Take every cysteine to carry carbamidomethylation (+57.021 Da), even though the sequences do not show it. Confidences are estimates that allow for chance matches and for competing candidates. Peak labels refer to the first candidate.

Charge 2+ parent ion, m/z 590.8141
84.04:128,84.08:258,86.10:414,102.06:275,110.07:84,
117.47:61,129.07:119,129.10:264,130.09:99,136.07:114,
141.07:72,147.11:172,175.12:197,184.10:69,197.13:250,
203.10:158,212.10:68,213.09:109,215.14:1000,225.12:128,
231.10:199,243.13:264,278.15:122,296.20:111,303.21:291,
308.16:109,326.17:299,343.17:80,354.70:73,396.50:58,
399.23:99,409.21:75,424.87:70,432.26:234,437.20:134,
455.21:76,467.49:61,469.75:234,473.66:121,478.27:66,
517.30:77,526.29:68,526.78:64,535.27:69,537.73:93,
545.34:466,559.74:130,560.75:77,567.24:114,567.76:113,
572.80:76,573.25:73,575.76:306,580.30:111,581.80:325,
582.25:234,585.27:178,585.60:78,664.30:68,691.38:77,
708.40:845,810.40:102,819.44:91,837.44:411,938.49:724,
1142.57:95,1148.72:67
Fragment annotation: a2 215.14, y5 708.40, y7 938.49, y4 545.34, immonium L/I 86.10, y6 837.44, b3-H2O 326.17, y2 303.21, a1 102.06, b2 243.13, y1-H2O 129.10, immonium K-NH3 84.08, y7++ 469.75, y3 432.26, int(TE) 231.10, y1 147.11, int(TE-CO) 203.10, immonium E-H2O 84.04, b2-H2O 225.12, immonium Y 136.07, int(TE-H2O) 213.09, int(IER) 399.23, y1-NH3 130.09, y6-H2O 819.44, y5-NH3 691.38, b4-H2O 455.21, y5++ 354.70, y8++ 526.29
Possible peptides: {"ELTEYIERK": "99%"}
Formula: C52H85N13O18; Monoisotopic mass: 1179.6136 Da; Mass error: +0.1 ppm; Matched intensity: 63%; Bond coverage: 8 of 8; Neutral mass: 1179.614 Da; Stretches of unproven order: none

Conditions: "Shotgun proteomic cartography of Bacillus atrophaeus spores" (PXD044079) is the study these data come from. organism=Bacillus atrophaeus ATCC 9372. Sample conditions: strain: ATCC 9372; material: spores; extract: SDS-PAGE single band, trypsin digest. Digestion protease: trypsin. Acquired on Q Exactive HF.